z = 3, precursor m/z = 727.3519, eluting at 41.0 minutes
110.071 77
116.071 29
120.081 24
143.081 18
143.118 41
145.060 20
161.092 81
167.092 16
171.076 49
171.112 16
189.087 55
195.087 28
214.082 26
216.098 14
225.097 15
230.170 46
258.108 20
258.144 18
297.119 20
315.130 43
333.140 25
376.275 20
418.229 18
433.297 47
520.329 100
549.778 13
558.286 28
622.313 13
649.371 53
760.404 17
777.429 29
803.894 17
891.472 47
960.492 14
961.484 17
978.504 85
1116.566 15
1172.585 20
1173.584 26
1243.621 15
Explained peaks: 110.071 (H immonium); 120.081 (F immonium); 143.118 (internal GI-CO); 145.060 (internal SG); 161.092 (a2); 167.092 (internal GH-CO); 171.076 (b2-H2O); 171.112 (internal GI); 189.087 (b2); 195.087 (internal GH); 216.098 (internal NT); 225.097 (internal HS); 230.170 (whole tag); 258.108 (b3-H2O); 258.144 (internal SGI); 315.130 (b4-H2O); 333.140 (b4); 376.275 (y1); 433.297 (y2); 520.329 (y3); 558.286 (y8 2+); 622.313 (y10 2+); 649.371 (y4); 760.404 (y5-NH3); 777.429 (y5); 891.472 (y6); 960.492 (y7-H2O); 961.484 (y7-NH3); 978.504 (y7); 1172.585 (y9); 1173.584 (y9 isotope); 1243.621 (y10)
Rank 1: TSSGIEFNTAGHSNQESGK[TMT6plex] [99%]
Molecular formula: C87[13C]4H143N26[15N]O35; Mass error: -0.3 ppm; Intensity explained: 88%; Bonds covered: 12 of 18; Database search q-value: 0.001; Protein: Voltage-dependent anion-selective channel (porin, Q94920); Residues: 34-52; Organism: Drosophila melanogaster

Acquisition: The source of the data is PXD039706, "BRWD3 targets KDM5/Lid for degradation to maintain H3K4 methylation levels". The biological material was derived from Drosophila melanogaster. Conditions of this sample: material: embryos; time: 18-24 h after egg laying; extract: anti-HA immunoprecipitation; mixed conditions: BRWD3-HA IP and Oregon-R control IP, 3 replicates each. The digesting enzyme was trypsin. Measured on Orbitrap Fusion (HCD).